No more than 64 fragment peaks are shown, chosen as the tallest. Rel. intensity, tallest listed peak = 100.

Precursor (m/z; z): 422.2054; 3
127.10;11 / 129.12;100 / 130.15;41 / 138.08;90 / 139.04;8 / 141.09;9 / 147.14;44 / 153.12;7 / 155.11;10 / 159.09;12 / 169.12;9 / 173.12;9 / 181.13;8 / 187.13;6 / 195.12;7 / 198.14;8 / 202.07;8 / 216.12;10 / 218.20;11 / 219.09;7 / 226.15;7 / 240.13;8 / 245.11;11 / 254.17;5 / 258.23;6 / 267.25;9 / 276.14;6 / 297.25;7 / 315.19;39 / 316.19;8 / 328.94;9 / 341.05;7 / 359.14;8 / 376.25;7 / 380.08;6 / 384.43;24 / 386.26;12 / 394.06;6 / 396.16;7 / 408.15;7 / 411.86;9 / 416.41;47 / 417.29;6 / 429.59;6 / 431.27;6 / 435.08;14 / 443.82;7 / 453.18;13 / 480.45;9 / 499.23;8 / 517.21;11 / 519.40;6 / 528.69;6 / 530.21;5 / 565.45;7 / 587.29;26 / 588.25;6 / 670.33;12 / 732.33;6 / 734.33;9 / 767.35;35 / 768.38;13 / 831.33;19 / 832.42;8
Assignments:
y1	147.14
y2	218.20
y3	315.19
y4	386.26
y6	530.21
y7	587.29
y8	734.33
y9	831.33
y10++	480.45
y1-H2O	129.12
y3-H2O	297.25
y9 13C	832.42
Potential peptides: {"AM(ox)SKPM(ox)GGSAPAK": "99%"}
Chemical formula: C51H89N15O18S2; Backbone bonds with an ion: 9 of 12; Species: Mus musculus; Measured neutral mass: 1263.594 Da; Order not shown by the fragments: A1-S3, G8-S9

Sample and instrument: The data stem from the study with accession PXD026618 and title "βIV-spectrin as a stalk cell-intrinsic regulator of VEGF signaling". The sample material stems from Mus musculus. Sample conditions: material: endothelial cells. MS/MS acquired on Orbitrap Fusion Lumos. MS2 resolution: low (0.5 m/z tolerance).